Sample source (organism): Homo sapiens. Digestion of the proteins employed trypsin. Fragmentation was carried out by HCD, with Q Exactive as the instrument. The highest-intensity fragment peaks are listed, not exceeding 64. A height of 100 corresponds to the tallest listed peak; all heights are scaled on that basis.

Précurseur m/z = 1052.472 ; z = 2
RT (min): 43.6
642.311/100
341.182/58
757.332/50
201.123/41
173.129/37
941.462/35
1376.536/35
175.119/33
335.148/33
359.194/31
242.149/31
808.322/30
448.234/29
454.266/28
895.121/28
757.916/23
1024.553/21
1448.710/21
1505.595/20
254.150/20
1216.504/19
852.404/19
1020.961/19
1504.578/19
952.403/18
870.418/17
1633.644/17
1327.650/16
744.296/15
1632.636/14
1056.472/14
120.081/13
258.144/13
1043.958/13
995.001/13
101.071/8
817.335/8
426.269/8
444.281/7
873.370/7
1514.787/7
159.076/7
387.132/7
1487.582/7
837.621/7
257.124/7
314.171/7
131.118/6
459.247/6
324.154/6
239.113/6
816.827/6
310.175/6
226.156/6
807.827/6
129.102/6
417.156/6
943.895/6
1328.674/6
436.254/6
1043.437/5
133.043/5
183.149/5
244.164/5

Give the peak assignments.
175.119 -> y(1)+, 335.148 -> y(2)+, 448.234 -> y(3)+, 642.311 -> y(4)+, 757.332 -> y(5)+, 870.418 -> y(6)+, 941.462 -> y(7)+, 1056.472 -> y(8)+, 1216.504 -> y(9)+, 1376.536 -> y(10)+, 1504.578 -> y(11)+, 1632.636 -> y(12)+, 816.827 -> y(12)++, 873.370 -> y(13)++, 952.403 -> y(15)++, 201.123 -> b(2)+, 258.144 -> b(3)+, 359.194 -> b(4)+, 852.404 -> y(6)-H2O+, 1487.582 -> y(11)-NH3+, 744.296 -> y(11)-NH3++, 807.827 -> y(12)-H2O++, 808.322 -> y(12)-NH3++, 943.895 -> y(15)-NH3++, 341.182 -> b(4)-H2O+, 454.266 -> b(5)-H2O+, 173.129 -> a(2)+, 1043.437 -> precursor-H2O++, 1043.958 -> precursor-NH3++, 159.076 -> int. GT, 242.149 -> int. IQ, 257.124 -> int. QQ, 101.071 -> imm Q, 133.043 -> imm C(cam), 817.335 -> y(12)++ isotope, 1633.644 -> y(12)+ isotope

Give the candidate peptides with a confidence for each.
#1 SLGTIQQC[Carbamidomethyl]C[Carbamidomethyl]DAIDH[Carbamidomethyl]LC[Carbamidomethyl]R	0.90

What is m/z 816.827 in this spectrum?
The peak at m/z 816.827 belongs to y(12)++, i.e. the last 12 residues (QQCCDAIDHLCR), charge 2+.